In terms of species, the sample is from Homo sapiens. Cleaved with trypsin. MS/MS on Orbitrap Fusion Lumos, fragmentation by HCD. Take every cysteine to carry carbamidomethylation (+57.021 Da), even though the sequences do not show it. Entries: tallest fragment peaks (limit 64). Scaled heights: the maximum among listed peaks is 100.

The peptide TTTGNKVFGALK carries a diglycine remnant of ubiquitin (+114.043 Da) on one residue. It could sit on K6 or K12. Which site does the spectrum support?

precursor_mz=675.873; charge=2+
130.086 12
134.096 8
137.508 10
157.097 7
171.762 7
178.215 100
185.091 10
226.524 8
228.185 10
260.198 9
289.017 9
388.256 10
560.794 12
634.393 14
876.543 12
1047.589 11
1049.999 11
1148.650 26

The modification is assigned to K6: TTTGNK(gg)VFGALK. On the basis of y2 at 260.198, y4 at 388.256 and y6 at 634.393, the site that fits is K6, not K12.

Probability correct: 99%
Peak assignments: 130.086 y1-NH3, 185.091 b2-H2O, 260.198 y2, 388.256 y4, 634.393 y6, 876.543 y7, 1047.589 y9, 1148.650 y10